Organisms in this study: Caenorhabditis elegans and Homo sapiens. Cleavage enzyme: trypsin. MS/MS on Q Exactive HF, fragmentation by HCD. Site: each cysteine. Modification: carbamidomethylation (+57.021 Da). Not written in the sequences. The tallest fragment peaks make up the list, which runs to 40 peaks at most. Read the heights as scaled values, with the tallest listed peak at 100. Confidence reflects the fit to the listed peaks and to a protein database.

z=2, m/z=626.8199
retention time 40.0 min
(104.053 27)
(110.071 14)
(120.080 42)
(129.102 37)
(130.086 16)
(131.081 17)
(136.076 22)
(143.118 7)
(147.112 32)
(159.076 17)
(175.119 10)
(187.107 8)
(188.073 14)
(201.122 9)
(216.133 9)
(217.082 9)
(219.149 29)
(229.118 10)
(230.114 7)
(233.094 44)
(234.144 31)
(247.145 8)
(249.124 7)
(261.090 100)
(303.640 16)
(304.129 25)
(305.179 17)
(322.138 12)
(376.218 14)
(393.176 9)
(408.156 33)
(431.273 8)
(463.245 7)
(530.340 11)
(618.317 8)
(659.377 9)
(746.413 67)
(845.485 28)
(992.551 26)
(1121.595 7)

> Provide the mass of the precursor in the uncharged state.
1251.625 Da, found by subtracting 1.00728 from the m/z and multiplying the difference by 2.

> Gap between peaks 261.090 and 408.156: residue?
The distance between the peaks is 147.066, which fits the residue mass of phenylalanine (F), 147.068.

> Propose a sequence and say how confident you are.
MEFVSEVQRK
Estimated probability: 99%

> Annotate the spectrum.
104.053	imm. M
120.080	imm. F
129.102	y1-H2O
130.086	y1-NH3
147.112	y1
187.107	internal VS
201.122	internal EV-CO
217.082	internal SE
219.149	internal FV-CO
229.118	internal EV
233.094	a2
247.145	internal FV
261.090	b2
408.156	b3
431.273	y3
530.340	y4
659.377	y5
746.413	y6
845.485	y7
992.551	y8
1121.595	y9